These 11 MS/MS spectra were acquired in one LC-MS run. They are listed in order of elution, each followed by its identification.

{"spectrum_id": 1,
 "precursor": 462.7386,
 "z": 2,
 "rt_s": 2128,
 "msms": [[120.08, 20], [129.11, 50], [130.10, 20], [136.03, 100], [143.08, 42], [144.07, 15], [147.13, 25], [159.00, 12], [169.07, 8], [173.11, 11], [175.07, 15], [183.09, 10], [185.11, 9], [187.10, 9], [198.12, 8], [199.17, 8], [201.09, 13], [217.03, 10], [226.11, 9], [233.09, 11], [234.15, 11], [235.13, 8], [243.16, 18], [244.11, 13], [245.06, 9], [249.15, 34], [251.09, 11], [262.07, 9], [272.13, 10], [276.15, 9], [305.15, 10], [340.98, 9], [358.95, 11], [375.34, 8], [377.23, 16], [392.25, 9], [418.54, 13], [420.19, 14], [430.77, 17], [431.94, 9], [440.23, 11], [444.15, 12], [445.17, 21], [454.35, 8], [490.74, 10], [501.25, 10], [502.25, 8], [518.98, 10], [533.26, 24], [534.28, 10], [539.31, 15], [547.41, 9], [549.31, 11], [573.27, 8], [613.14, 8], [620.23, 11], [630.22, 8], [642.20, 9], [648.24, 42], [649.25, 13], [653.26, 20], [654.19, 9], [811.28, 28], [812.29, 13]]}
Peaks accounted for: 129.11 (y1-H2O); 136.03 (imm Y); 147.13 (y1); 234.15 (y2); 249.15 (a2); 305.15 (y3); 392.25 (b3); 420.19 (y4); 533.26 (y5); 534.28 (y5 13C); 620.23 (b5); 648.24 (y6); 649.25 (y6 13C); 811.28 (y7); 812.29 (y7 13C)
Suggested sequence: LYDIDASK
Reliability: near certain, 99%
Matched intensity: 40%
Taxon: Exaiptasia diaphana

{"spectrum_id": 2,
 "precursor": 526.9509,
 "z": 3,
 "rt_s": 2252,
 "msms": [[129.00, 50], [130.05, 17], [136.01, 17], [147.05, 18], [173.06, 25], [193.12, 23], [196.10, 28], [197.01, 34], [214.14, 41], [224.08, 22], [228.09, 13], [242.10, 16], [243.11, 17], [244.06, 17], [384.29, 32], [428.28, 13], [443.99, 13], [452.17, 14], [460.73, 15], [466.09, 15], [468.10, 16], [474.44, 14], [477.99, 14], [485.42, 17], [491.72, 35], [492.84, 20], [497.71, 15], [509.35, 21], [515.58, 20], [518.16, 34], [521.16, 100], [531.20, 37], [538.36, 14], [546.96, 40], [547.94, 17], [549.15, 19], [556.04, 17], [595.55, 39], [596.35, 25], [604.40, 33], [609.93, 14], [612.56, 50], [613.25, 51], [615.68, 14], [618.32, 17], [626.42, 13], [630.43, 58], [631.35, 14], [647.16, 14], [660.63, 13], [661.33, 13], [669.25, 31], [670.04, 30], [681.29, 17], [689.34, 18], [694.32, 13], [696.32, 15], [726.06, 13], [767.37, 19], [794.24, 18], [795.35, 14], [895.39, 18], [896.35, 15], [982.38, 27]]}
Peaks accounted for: 214.14 (a2); 224.08 (b2-H2O); 242.10 (b2); 384.29 (y6++ or y3-H2O); 452.17 (b4-NH3); 491.72 (y9++); 521.16 (precursor-H2O+++); 531.20 (y4); 556.04 (y10++); 613.25 (y11++); 630.43 (y5); 631.35 (y5 13C); 669.25 (y12++); 726.06 (y13++); 767.37 (y6); 895.39 (y8); 982.38 (y9)
Suggested sequence: QIINQSGAHVELNR
Reliability: near certain, 99%
Matched intensity: 36%

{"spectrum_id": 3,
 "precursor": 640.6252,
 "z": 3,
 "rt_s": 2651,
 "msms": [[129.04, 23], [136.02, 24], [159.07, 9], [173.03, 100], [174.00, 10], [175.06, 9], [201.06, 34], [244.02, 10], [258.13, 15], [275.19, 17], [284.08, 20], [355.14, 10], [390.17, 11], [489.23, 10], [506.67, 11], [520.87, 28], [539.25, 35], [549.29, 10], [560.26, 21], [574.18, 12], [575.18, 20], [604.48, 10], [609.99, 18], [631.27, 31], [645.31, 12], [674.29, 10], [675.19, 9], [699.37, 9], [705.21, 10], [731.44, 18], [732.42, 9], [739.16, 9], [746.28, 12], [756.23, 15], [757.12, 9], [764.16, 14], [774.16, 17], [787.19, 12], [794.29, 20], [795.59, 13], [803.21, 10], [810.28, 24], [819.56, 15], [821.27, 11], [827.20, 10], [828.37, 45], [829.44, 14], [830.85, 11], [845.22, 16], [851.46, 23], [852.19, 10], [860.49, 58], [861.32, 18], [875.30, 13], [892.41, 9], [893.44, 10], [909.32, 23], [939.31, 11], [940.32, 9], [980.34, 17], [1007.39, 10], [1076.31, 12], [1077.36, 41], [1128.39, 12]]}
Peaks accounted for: 173.03 (a2); 201.06 (b2); 539.25 (y9++); 574.18 (y10++ or y15+++); 609.99 (y11++); 674.29 (y12++ or a6); 731.44 (y13++); 739.16 (y6); 756.23 (b7-NH3); 757.12 (b7-NH3 13C); 810.28 (y7); 860.49 (y15++); 939.31 (y8); 1076.31 (y9)
Suggested sequence: SLEENEAAHEAAM[+15.9949]AQFR
Reliability: near certain, 99%
Matched intensity: 32%
Taxon: Exaiptasia diaphana

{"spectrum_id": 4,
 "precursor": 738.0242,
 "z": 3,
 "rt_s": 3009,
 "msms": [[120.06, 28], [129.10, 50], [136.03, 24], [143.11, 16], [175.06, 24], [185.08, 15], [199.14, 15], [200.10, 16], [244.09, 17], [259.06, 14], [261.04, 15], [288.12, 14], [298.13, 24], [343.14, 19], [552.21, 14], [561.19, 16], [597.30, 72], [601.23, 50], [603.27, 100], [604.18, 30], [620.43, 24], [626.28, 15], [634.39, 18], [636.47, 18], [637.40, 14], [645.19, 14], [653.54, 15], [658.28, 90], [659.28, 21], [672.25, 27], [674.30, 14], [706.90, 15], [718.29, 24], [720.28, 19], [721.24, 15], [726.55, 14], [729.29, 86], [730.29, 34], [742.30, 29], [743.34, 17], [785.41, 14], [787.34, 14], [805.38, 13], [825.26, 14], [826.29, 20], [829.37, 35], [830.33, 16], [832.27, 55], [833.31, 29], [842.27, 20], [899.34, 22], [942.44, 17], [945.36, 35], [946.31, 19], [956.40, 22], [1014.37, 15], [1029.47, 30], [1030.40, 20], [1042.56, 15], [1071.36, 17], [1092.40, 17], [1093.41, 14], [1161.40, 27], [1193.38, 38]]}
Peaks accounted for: 120.06 (imm F); 136.03 (imm Y); 175.06 (y1); 200.10 (b2); 298.13 (b3-NH3); 561.19 (b10++); 603.27 (y5); 604.18 (y5 13C); 634.39 (b11++); 718.29 (y6); 805.38 (b14++); 832.27 (y7); 833.31 (y7 13C); 945.36 (y8); 946.31 (y8 13C); 1042.56 (y18++); 1092.40 (y9); 1093.41 (y9 13C)
Suggested sequence: KADADKYAQEFINDPTTER
Reliability: very likely, 90%
Matched intensity: 31%

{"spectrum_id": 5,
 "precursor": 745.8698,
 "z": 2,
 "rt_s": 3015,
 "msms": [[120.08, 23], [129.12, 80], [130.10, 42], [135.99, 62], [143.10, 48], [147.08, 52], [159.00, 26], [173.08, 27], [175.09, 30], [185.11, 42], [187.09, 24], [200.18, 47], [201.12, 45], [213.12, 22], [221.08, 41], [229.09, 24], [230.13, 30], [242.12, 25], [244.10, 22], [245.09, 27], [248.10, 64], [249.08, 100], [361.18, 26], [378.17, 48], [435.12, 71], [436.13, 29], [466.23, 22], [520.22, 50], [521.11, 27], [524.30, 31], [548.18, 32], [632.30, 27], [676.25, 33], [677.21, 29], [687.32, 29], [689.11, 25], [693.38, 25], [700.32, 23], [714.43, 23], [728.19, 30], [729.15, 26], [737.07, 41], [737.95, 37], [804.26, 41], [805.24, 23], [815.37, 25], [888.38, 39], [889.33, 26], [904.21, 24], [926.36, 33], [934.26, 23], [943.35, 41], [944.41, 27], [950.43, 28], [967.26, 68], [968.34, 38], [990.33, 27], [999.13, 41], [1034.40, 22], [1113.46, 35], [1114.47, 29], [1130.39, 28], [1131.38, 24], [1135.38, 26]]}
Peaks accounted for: 129.12 (y1-H2O); 135.99 (imm Y); 147.08 (y1); 221.08 (a2); 230.13 (y2-H2O); 248.10 (y2); 249.08 (b2); 361.18 (y3); 378.17 (b3); 435.12 (b4); 524.30 (y4); 548.18 (b5); 676.25 (b6); 687.32 (y5); 737.07 (precursor-H2O++); 804.26 (b7); 805.24 (b7 13C); 815.37 (y6); 943.35 (y7); 944.41 (y7 13C); 950.43 (b8-NH3); 967.26 (b8); 968.34 (b8 13C); 1113.46 (y9); 1114.47 (y9 13C); 1130.39 (b9); 1131.38 (b9 13C)
Suggested sequence: [-17.0265]-QHEGIQQYYITK
Reliability: near certain, 99%
Matched intensity: 51%

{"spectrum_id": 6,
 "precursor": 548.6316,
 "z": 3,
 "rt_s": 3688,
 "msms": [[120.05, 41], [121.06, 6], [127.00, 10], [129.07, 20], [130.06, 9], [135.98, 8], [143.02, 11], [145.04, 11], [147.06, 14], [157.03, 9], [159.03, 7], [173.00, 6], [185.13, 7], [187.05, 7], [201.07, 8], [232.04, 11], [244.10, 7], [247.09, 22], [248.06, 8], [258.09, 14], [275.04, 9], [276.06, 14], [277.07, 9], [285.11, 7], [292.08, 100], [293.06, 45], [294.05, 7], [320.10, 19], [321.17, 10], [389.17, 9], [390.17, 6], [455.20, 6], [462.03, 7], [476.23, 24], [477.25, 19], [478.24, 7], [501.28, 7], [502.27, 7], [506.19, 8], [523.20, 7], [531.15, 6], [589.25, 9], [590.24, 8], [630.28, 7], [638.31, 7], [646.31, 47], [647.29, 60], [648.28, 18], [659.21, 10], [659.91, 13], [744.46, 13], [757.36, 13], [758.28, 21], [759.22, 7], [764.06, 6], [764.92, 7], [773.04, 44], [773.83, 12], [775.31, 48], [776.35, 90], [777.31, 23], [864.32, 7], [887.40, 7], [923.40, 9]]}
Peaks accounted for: 120.05 (imm F); 129.07 (a2 or y1-H2O); 147.06 (y1); 157.03 (b2); 258.09 (y2-NH3); 275.04 (y2); 506.19 (y4-NH3); 523.20 (y4); 638.31 (y5); 659.21 (y11++); 744.46 (y13++); 773.04 (y14++); 864.32 (y7)
Suggested sequence: VGGITTNHLLDFTQK
Reliability: near certain, 99%
Matched intensity: 19%
Taxon: Exaiptasia diaphana

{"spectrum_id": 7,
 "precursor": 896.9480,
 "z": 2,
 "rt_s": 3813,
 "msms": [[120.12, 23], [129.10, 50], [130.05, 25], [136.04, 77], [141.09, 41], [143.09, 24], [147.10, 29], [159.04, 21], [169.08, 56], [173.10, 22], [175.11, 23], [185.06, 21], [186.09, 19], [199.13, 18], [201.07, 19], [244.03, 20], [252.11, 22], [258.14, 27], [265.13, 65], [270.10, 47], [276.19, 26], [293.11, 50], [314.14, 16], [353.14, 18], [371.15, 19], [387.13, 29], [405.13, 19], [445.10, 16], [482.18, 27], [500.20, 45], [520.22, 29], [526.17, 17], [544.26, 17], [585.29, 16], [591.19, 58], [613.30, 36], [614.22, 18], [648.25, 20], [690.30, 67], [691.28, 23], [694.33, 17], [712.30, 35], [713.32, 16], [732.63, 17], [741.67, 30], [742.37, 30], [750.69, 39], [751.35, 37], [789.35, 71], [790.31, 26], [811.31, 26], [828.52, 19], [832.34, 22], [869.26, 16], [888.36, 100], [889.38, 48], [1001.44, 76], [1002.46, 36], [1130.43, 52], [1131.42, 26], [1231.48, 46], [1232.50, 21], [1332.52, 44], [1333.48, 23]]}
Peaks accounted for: 129.10 (y1-H2O); 147.10 (y1); 258.14 (y2-H2O); 265.13 (a2); 276.19 (y2); 293.11 (b2); 387.13 (y3-H2O); 405.13 (y3); 520.22 (y4); 544.26 (b5-H2O); 591.19 (y5); 690.30 (y6); 691.28 (y6 13C); 750.69 (y14++); 789.35 (y7); 790.31 (y7 13C); 888.36 (y8); 889.38 (y8 13C); 1001.44 (y9); 1002.46 (y9 13C); 1130.43 (y10); 1131.42 (y10 13C); 1231.48 (y11); 1232.50 (y11 13C); 1332.52 (y12); 1333.48 (y12 13C)
Suggested sequence: YEPATTEIVVVADEEK
Reliability: near certain, 99%
Matched intensity: 53%

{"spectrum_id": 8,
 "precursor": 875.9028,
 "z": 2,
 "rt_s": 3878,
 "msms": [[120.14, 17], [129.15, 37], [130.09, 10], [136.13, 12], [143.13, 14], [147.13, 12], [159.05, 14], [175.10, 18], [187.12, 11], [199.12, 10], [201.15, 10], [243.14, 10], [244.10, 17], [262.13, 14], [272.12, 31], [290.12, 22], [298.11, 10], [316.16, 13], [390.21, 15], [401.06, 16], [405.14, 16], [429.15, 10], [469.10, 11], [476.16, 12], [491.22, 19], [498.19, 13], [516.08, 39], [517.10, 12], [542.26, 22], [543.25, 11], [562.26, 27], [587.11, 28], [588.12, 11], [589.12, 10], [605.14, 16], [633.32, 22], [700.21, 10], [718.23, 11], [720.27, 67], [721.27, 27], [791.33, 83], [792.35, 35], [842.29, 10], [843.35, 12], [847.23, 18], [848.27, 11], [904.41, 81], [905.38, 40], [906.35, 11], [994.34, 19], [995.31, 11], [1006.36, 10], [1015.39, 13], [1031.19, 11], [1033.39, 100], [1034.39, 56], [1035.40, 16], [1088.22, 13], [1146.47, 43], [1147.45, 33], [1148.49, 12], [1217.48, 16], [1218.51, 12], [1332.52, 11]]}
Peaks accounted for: 175.10 (y1); 244.10 (y2-H2O); 262.13 (y2); 272.12 (b2-H2O); 290.12 (b2); 316.16 (y3-NH3); 390.21 (y4); 401.06 (b3-H2O); 491.22 (y5); 516.08 (b4-H2O); 517.10 (b4-H2O 13C); 562.26 (y6); 587.11 (b5-H2O); 588.12 (b5-H2O 13C); 605.14 (b5); 633.32 (y7); 700.21 (b6-H2O); 718.23 (b6); 720.27 (y8); 721.27 (y8 13C); 791.33 (y9); 792.35 (y9 13C); 847.23 (b7); 848.27 (b7 13C); 904.41 (y10); 905.38 (y10 13C); 1033.39 (y11); 1034.39 (y11 13C); 1146.47 (y12); 1147.45 (y12 13C); 1217.48 (y13); 1218.51 (y13 13C); 1332.52 (y14)
Suggested sequence: EC[+57.0215]EDALELASAATGASR
Reliability: near certain, 99%
Matched intensity: 70%
Taxon: Exaiptasia diaphana

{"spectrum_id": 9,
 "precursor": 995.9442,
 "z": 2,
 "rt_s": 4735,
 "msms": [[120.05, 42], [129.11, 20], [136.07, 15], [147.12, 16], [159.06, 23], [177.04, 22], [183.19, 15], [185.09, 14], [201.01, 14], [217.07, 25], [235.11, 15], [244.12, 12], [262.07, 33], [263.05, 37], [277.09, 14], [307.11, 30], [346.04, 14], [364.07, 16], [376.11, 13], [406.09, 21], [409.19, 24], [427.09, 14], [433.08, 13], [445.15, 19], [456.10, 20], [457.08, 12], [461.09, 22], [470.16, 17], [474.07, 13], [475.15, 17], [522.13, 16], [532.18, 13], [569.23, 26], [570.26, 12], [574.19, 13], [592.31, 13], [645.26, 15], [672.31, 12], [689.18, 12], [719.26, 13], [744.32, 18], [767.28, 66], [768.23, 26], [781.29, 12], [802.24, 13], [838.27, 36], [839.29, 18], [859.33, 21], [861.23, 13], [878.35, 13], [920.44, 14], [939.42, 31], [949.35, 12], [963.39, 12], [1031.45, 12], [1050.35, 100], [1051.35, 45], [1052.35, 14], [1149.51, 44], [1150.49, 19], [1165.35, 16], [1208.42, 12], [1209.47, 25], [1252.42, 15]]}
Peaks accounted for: 129.11 (y1-H2O); 136.07 (imm Y); 147.12 (y1); 235.11 (a2); 263.05 (b2); 307.11 (y2); 376.11 (b3); 406.09 (y3); 445.15 (b4-H2O); 569.23 (y4); 570.26 (y4 13C); 574.19 (b5-H2O); 592.31 (b5); 767.28 (y6); 768.23 (y6 13C); 838.27 (y7); 839.29 (y7 13C); 1050.35 (y9); 1051.35 (y9 13C); 1165.35 (y10); 1252.42 (y11)
Suggested sequence: FDLSEFSDPDAPTYVC[+57.0215]K
Reliability: near certain, 99%
Matched intensity: 43%
Taxon: Exaiptasia diaphana

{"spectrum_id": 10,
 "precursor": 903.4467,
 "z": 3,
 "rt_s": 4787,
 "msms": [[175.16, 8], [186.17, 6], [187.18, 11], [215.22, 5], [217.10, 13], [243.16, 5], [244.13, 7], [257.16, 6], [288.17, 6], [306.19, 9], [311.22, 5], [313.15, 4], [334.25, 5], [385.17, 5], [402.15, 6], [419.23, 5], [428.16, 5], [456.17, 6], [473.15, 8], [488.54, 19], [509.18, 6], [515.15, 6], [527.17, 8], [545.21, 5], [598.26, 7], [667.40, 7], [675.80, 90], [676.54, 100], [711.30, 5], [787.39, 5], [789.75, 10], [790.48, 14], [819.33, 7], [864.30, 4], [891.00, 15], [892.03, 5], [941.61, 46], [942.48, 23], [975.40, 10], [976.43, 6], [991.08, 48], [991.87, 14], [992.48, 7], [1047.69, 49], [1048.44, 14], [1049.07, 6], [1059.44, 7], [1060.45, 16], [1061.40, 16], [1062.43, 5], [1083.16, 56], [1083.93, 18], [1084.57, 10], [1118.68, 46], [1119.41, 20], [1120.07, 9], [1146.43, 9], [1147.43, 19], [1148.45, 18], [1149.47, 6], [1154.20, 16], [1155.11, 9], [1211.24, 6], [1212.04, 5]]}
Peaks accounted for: 175.16 (y1); 217.10 (b2); 385.17 (b4-NH3); 402.15 (b4); 456.17 (b5-NH3); 473.15 (b5); 488.54 (y8++); 527.17 (b6-NH3 or y13+++); 598.26 (b7-NH3); 675.80 (y11++); 711.30 (b8-NH3); 789.75 (y13++); 819.33 (y7); 891.00 (y15++); 941.61 (y16++); 975.40 (y8); 976.43 (y8 13C); 991.08 (y17++); 1047.69 (y18++); 1083.16 (y19++); 1118.68 (y20++); 1154.20 (y21++); 1211.24 (y22++)
Suggested sequence: TDANAAALVTSDIDPYDRPFLTGER
Reliability: near certain, 99%
Matched intensity: 51%
Taxon: Exaiptasia diaphana

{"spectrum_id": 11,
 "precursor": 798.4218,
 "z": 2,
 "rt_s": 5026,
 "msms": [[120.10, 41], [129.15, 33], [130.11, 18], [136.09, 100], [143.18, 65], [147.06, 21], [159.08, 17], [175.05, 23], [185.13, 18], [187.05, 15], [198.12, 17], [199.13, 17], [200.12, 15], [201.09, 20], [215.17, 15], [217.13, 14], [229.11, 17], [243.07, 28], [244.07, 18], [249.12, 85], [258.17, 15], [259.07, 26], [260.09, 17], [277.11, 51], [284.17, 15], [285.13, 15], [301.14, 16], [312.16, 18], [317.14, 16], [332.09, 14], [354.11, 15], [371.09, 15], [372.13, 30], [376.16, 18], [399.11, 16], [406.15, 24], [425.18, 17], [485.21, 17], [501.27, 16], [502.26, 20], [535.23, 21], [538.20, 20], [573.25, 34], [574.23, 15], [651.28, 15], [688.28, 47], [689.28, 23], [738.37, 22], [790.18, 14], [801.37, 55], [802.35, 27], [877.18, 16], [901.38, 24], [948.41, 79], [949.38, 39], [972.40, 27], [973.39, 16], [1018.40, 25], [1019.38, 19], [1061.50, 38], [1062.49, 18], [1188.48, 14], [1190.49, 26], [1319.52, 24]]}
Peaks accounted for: 120.10 (imm F); 129.15 (y1-H2O); 147.06 (y1); 243.07 (y2-NH3); 249.12 (a2); 259.07 (b2-H2O); 260.09 (y2); 277.11 (b2); 406.15 (b3); 485.21 (y4-NH3); 502.26 (y4); 535.23 (b4); 573.25 (y5); 574.23 (y5 13C); 688.28 (y6); 689.28 (y6 13C); 801.37 (y7); 802.35 (y7 13C); 948.41 (y8); 949.38 (y8 13C); 1061.50 (y9); 1062.49 (y9 13C); 1190.49 (y10 or b10-H2O); 1319.52 (y11 or b11-NH3)
Suggested sequence: YLEELFLDANQIK
Reliability: near certain, 99%
Matched intensity: 49%
Taxon: Exaiptasia diaphana

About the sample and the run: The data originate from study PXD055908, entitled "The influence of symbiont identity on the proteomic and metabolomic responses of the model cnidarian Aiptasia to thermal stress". Sample: Exaiptasia diaphana. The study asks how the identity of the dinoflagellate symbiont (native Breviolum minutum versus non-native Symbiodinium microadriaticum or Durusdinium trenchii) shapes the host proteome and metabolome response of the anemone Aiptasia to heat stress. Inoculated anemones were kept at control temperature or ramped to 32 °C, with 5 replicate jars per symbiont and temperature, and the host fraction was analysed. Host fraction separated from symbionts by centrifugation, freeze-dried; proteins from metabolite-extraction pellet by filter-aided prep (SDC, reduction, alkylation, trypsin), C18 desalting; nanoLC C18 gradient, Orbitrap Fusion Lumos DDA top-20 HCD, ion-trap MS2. Recorded for this sample: material: host tissue fraction (symbionts removed). The sample was digested using trypsin. Instrument and fragmentation method: Orbitrap Fusion Lumos, HCD. MS2 resolution: low (0.5 m/z tolerance).